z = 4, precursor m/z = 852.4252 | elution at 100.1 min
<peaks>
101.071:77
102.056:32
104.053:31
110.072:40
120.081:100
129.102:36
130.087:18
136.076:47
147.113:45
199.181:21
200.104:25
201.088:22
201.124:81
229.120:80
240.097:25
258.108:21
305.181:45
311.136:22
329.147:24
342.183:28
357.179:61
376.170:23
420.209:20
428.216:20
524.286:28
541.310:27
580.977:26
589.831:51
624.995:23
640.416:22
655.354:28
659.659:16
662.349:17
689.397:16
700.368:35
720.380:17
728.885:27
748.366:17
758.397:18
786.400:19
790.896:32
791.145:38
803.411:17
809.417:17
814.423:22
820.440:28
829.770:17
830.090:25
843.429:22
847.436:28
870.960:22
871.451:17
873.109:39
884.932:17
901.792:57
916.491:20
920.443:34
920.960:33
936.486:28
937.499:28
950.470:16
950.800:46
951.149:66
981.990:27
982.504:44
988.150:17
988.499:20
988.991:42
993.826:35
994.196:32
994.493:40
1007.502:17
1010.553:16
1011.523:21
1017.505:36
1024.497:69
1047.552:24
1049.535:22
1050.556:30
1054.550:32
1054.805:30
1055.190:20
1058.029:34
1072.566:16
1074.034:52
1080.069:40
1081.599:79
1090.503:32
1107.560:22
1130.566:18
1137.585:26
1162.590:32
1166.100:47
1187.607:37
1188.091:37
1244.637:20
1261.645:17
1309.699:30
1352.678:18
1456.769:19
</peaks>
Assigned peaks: 147.113: y1; 305.181: y3; 420.209: y4; 689.397: y6; 1047.552: y9; 524.286: y9 2+; 1162.590: y10; 1261.645: y11; 884.932: y16 2+; 920.443: y17 2+; 988.991: y18 2+; 659.659: y18 3+; 1024.497: y19 2+; 1074.034: y20 2+; 1130.566: y21 2+; 1187.607: y22 2+; 829.770: y23 3+; 901.792: y25 3+; 950.800: y26 3+; 993.826: y27 3+; 1017.505: y28 3+; 229.120: b2; 357.179: b3; 428.216: b4; 129.102: y1-H2O; 130.087: y1-NH3; 1244.637: y11-NH3; 201.124: a2; 311.136: int(EQA-H2O); 329.147: int(EQA); 101.071: imm Q; 102.056: imm E; 104.053: imm M; 110.072: imm H; 120.081: imm F; 136.076: imm Y
Peptide: VEQAEFSELNLVAHADGTYAVDMQVLRN[Deamidated]GTK
Posterior probability: 95%
Modified residues: deamidation on N28 | Chemical formula: C147H232N40O51S | Calculated monoisotopic mass: 3405.6511 Da | Mass error: +6.0 ppm | Cleavages seen: 20 of 30 | Neutral mass: 3405.672 Da | Order taken from the database: V1-E2, S7-E8, D16-A20, M23-V25, L26-R27, G29-T30

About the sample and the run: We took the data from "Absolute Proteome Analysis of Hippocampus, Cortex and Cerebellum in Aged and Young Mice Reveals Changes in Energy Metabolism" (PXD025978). organism=Mus musculus. Proteolysis was carried out with trypsin. MS/MS on Q Exactive HF, fragmentation by HCD.